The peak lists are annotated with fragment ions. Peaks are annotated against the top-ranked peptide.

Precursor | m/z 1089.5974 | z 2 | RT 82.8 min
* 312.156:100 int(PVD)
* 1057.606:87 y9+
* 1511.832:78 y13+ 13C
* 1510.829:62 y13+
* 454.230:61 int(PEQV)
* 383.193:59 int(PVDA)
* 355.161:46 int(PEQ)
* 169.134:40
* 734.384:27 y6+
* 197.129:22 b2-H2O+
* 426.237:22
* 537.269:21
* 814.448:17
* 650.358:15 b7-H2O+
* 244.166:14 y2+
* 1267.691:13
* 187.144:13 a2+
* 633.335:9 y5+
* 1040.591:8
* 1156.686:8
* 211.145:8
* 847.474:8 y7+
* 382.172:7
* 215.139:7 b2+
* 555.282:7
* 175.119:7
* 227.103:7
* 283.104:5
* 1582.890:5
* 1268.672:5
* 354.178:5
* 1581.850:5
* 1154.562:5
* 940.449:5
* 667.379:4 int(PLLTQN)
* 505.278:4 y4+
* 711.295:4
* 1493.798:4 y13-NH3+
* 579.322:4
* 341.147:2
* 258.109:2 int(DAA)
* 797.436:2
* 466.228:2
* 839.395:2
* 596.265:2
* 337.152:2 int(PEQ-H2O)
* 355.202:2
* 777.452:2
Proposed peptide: TLPVDAAPEQVPLLTQNFPK 99%
Modified residues: none
Formula: C100H160N24O30
Monoisotopic mass: 2177.1732 Da
Backbone bonds with an ion: 8 of 19
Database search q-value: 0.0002
Residues whose order the peaks leave open: T1-L2, P3-A7, P8-V11, P12-L13, N17-F18, P19-K20

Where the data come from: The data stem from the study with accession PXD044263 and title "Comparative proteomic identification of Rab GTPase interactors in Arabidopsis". organism=Arabidopsis thaliana. The proteins were cleaved with trypsin. The instrument used was Q Exactive.